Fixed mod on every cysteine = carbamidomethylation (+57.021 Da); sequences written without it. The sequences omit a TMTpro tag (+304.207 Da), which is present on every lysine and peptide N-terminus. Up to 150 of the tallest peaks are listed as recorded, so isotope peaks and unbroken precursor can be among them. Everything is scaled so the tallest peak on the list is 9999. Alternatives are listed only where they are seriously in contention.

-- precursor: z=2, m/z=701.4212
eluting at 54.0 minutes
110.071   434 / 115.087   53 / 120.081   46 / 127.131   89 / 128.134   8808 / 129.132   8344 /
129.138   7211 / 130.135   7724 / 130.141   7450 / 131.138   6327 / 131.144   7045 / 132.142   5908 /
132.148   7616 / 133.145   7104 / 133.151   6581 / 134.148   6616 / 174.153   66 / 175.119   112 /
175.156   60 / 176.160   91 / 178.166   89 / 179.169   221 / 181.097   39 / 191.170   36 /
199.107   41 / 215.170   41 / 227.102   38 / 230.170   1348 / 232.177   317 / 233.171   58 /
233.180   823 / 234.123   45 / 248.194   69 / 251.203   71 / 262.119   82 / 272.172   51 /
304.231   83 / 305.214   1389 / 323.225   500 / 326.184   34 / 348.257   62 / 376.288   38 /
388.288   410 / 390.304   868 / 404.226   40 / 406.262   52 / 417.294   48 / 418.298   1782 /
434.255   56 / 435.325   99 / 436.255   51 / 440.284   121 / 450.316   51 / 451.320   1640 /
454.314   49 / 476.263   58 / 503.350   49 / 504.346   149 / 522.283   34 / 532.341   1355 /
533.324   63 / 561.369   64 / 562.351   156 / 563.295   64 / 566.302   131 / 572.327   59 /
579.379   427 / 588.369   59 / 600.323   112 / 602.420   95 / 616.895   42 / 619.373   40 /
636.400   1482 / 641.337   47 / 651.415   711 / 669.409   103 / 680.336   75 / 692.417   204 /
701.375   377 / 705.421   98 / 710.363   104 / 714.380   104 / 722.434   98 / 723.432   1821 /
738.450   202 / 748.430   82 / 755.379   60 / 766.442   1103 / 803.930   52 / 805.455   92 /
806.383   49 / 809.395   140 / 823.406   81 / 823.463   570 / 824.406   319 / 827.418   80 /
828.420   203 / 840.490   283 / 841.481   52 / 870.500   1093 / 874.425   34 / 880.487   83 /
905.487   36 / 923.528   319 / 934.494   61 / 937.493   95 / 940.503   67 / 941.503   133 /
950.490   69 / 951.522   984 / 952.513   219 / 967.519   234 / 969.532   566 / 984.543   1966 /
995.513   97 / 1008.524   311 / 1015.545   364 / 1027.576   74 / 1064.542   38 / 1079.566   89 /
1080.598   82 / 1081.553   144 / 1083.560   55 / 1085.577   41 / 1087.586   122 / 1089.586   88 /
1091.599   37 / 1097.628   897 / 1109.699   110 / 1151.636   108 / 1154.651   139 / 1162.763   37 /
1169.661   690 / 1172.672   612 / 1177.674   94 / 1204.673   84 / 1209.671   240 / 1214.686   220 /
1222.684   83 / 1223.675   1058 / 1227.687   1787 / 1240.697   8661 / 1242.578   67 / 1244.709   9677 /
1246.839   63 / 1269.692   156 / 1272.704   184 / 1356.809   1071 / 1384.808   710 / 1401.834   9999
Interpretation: LNFSGQK - 99%
Molecular formula: C51[13C]14H106N12[15N]4O17
Monoisotopic mass: 1400.8273 Da
Mass error: +0.4 ppm
Intensity explained: 75%
Bonds covered: 6 of 6
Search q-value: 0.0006
Species: Rattus norvegicus
Order taken from the database: none
Assignments: 451.320 y1 | 579.379 y2 | 636.400 y3 | 723.432 y4 | 870.500 y5 | 984.543 y6 | 418.298 b1 | 532.341 b2 | 766.442 b4 | 823.463 b5 | 951.522 b6 | 561.369 y2-H2O | 562.351 y2-NH3 | 619.373 y3-NH3 | 705.421 y4-H2O | 967.519 y6-NH3 | 748.430 b4-H2O | 805.455 b5-H2O | 934.494 b6-NH3 | 390.304 a1 | 504.346 a2 | 651.415 a3 | 738.450 a4 | 923.528 a6 | 692.417 prec-H2O++ | 1401.834 prec | 120.081 imm F | 305.214 whole tag | 127.131 reporter ion | 128.134 reporter ion | 129.132 reporter ion | 129.138 reporter ion | 130.135 reporter ion | 130.141 reporter ion | 131.138 reporter ion | 131.144 reporter ion | 132.142 reporter ion | 132.148 reporter ion | 133.145 reporter ion | 133.151 reporter ion | 134.148 reporter ion

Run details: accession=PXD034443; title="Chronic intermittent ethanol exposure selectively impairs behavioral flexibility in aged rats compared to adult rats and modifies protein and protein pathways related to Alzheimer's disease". Origin (species): Rattus norvegicus. Sample conditions: material: hippocampus; time: aged (70 weeks old at start); tmt mix: ethanol gavage and water gavage rats; fraction: 5. The enzyme used for digestion was trypsin. The instrument was Q Exactive HF.